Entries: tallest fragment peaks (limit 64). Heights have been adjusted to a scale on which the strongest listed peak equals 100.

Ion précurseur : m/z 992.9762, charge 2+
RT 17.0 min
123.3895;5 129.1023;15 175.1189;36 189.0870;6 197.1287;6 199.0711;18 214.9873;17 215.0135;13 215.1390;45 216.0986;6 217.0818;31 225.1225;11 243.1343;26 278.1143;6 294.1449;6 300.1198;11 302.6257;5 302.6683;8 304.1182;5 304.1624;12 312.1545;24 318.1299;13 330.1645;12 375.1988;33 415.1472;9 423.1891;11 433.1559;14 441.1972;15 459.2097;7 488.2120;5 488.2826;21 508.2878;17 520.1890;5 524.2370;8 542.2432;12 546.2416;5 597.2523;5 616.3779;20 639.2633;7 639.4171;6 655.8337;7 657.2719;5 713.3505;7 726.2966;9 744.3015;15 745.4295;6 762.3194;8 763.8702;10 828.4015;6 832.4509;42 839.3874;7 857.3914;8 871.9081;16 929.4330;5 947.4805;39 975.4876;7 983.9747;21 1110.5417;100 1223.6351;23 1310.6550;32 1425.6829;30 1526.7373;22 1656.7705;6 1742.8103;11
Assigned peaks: 175.1189 (y1), 189.0870 (internal-SE-CO), 199.0711 (internal-SE-H2O), 215.1390 (a2), 217.0818 (internal-SE), 225.1225 (b2-H2O), 243.1343 (b2), 300.1198 (internal-SET-H2O), 304.1624 (y2), 312.1545 (b3-H2O), 318.1299 (internal-SET), 330.1645 (b3), 375.1988 (y3), 433.1559 (internal-SETD), 441.1972 (b4-H2O), 459.2097 (b4), 488.2826 (y4), 542.2432 (b5-H2O), 616.3779 (y5), 655.8337 (y11^2), 657.2719 (b6-H2O), 713.3505 (y12^2), 744.3015 (b7-H2O), 745.4295 (y6), 762.3194 (b7), 763.8702 (y13^2), 828.4015 (y14^2), 832.4509 (y7), 857.3914 (b8-H2O), 871.9081 (y15^2), 947.4805 (y8), 983.9747 (parent-H2O^2), 1110.5417 (y9), 1223.6351 (y10), 1310.6550 (y11), 1425.6829 (y12), 1526.7373 (y13), 1742.8103 (y15)
Interpretation: ELSETDSIYDSEKLAER, confident
Monoisotopic mass: 1983.9273 Da
Mass error: +5.3 ppm
Explained intensity: 79%
Organism: Brachypodium distachyon
Neutral mass: 1983.938 Da
Stretches of unproven order: E1-L2

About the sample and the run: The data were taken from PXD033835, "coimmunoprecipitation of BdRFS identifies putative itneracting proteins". Sample: Brachypodium distachyon. Sample conditions: material: leaf; health: healthy; extract: co-immunoprecipitation eluate, in-gel trypsin digest. Digestion was done with trypsin. Instrument: Q Exactive HF (fragmentation by HCD).